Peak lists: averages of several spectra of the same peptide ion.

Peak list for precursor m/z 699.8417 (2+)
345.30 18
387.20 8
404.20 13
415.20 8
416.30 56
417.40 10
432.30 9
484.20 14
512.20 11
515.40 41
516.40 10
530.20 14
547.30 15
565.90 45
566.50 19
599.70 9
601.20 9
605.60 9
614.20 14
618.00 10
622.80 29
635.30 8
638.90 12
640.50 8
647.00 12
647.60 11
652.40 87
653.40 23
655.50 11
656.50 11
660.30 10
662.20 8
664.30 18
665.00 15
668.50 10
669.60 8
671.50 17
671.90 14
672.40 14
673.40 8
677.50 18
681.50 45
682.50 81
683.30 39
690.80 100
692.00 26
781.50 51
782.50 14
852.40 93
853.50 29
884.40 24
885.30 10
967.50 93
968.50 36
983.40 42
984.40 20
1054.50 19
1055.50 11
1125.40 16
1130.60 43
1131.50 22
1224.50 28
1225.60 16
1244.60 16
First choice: GPNYDAEHVAAVR (99%)
Molecular formula: C60H91N19O20
Matched intensity: 69%
Bonds covered: 12 of 12
Residues the ladder does not order: none
Interpreted peaks:
345.30 18 y3
387.20 8 ?
404.20 13 a4
415.20 8 b4-17
416.30 56 y4
417.40 10 y4 isotope
432.30 9 b4
484.20 14 ?
512.20 11 ?
515.40 41 y5
516.40 10 y5 isotope
530.20 14 b5-17
547.30 15 b5
565.90 45 y10^2+
566.50 19 ?
599.70 9 ?
601.20 9 b6-17
605.60 9 ?
614.20 14 ?
618.00 10 ?
622.80 29 y11^2+
635.30 8 ?
638.90 12 ?
640.50 8 ?
647.00 12 ?
647.60 11 ?
652.40 87 y6
653.40 23 y6 isotope
655.50 11 ?
656.50 11 ?
660.30 10 ?
662.20 8 ?
664.30 18 ?
665.00 15 ?
668.50 10 ?
669.60 8 ?
671.50 17 y12^2+
671.90 14 ?
672.40 14 ?
673.40 8 ?
677.50 18 ?
681.50 45 ?
682.50 81 ?
683.30 39 ?
690.80 100 prec-18^2+
692.00 26 ?
781.50 51 y7
782.50 14 y7 isotope
852.40 93 y8
853.50 29 y8 isotope
884.40 24 b8
885.30 10 b8 isotope
967.50 93 y9
968.50 36 y9 isotope
983.40 42 b9
984.40 20 b9 isotope
1054.50 19 b10
1055.50 11 b10 isotope
1125.40 16 b11
1130.60 43 y10
1131.50 22 y10 isotope
1224.50 28 b12
1225.60 16 b12 isotope
1244.60 16 y11

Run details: Derived from Schizosaccharomyces pombe. Method used for fragmentation: CID. The fragment scans are low resolution (about ±0.5 m/z).